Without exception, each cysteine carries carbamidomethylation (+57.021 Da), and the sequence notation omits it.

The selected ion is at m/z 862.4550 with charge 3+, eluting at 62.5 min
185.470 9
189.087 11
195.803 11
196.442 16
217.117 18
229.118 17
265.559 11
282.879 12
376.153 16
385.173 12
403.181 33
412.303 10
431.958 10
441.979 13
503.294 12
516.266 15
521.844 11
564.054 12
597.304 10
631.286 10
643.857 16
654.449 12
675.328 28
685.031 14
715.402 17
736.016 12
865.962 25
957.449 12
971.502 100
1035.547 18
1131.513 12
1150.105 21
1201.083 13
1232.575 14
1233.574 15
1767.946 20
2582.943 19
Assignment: STVDLKPDTQVDRLNTASVSPSVR - weak
Ions assigned: 643.857 y12^2, 1035.547 y19^2, 189.087 b2, 403.181 b4, 516.266 b5, 971.502 b18^2, 385.173 b4-H2O

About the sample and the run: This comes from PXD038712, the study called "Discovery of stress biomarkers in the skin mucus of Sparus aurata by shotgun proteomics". Biological source: Sparus aurata. Sample details: material: skin mucus; treatment: hypoxia. For digestion, trypsin was used. Which instrument? Q Exactive.